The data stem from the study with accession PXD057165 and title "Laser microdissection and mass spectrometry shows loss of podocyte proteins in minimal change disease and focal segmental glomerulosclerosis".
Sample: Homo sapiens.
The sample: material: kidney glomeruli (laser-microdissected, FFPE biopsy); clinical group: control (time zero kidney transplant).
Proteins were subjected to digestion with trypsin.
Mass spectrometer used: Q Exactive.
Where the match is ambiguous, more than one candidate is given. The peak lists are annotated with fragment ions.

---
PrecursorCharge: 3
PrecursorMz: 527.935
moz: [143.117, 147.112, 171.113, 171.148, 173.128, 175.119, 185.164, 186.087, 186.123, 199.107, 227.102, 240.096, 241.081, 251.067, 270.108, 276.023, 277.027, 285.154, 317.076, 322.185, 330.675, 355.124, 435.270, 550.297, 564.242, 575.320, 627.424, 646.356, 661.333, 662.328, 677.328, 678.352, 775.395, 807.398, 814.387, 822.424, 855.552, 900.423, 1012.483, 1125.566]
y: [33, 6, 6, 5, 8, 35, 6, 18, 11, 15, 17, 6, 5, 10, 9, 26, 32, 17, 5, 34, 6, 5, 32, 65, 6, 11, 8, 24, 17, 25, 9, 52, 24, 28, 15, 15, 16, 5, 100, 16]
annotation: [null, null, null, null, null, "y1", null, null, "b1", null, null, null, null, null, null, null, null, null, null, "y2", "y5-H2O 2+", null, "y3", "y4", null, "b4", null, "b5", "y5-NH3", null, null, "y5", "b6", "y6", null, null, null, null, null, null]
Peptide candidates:
  [+57.0215]-KLFEAEEQDLFR (60%)
  K[+57.0215]LFEAEEQDLFR (15%)
These differ only in where the modification sits.